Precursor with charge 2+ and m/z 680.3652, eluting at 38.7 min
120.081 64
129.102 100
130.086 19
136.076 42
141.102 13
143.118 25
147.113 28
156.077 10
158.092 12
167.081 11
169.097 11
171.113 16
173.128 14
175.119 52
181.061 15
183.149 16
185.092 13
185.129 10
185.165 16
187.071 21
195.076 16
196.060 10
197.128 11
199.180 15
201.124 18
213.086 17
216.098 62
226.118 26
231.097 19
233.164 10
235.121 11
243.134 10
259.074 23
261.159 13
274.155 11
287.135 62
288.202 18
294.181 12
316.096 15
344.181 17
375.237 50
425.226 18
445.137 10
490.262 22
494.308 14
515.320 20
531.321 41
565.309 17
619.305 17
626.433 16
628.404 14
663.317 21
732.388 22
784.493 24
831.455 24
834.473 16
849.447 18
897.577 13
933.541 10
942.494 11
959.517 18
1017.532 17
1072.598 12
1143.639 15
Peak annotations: y1 +K = 147.113 | y5 = 515.320 | y6 +L = 628.404 | y8 +GV = 784.493 | y9 +L = 897.577 | y1-H2O = 129.102 | y1-NH3 = 130.086 | b2-CH4SO = 213.086 | b2-H2O = 259.074 | b3-H2O = 316.096 | b4-H2O = 445.137
Likeliest peptide: EM(+15.99)GELGVLGPTIK (85%)
Calculated mass: 1358.7116 Da
Mass error: +3.2 ppm
Share of listed intensity explained: 21%
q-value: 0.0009
Taxon: Mus musculus
Measured neutral mass: 1358.716 Da
Order not fixed by the main ion series: E1-E4, G6-V7, G9-I12

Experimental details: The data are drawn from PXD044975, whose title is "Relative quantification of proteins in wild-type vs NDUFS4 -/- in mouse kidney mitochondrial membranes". The sample was prepared from Mus musculus. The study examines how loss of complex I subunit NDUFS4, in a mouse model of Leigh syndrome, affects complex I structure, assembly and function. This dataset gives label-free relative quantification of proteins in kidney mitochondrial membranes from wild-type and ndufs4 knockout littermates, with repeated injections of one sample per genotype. Sample conditions: material: kidney mitochondrial membranes; genotype: wild type; health: healthy; time: age 4-5 weeks. The proteins had been digested by trypsin. Spectra were recorded on Q Exactive HF using HCD fragmentation.